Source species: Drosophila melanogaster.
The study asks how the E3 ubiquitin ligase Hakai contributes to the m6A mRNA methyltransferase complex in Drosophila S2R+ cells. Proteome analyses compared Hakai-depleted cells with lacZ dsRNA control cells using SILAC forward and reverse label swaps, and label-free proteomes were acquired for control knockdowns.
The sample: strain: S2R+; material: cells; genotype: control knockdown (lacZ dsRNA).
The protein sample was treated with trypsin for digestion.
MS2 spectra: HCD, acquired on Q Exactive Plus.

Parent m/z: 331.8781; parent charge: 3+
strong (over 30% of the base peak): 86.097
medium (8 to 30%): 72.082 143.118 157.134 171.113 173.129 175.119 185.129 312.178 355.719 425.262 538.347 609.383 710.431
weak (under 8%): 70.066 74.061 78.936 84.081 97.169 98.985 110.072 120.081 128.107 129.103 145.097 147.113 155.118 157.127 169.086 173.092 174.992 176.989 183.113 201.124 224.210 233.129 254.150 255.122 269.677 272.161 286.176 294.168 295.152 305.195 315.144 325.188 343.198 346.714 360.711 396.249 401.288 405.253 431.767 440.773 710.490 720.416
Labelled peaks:
* 72.08 = immonium V
* 74.06 = immonium T
* 86.10 = immonium L/I
* 110.07 = immonium H
* 143.12 = internal AV-CO
* 145.10 = internal TA-CO
* 157.13 = a2
* 171.11 = internal AV
* 173.09 = internal TA
* 173.13 = internal VT-CO
* 175.12 = y1
* 183.11 = internal VT-H2O
* 185.13 = b2
* 201.12 = internal VT
* 254.15 = internal AVT-H2O
* 269.68 = y4++
* 272.16 = internal AVT
* 286.18 = internal TAL
* 294.17 = y2-H2O
* 295.15 = y2-NH3
* 305.20 = y5++
* 312.18 = y2
* 343.20 = internal AVTA
* 346.71 = y6-H2O++
* 355.72 = y6++
* 396.25 = y7-H2O++
* 405.25 = y7++
* 425.26 = y3
* 431.77 = y8-H2O++
* 440.77 = y8++
* 538.35 = y4
* 609.38 = y5
* 710.43 = y6
Sequence: LAVTALLHR [confident, 99%]
Chemical formula: C45H80N14O11
Calculated monoisotopic mass: 992.6131 Da
Backbone bonds with an ion: 8 of 8
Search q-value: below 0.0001
Source protein: Protein MON2 homolog (mon2, Q9VLT1)
Protein positions: 1563-1571
Organism: Drosophila melanogaster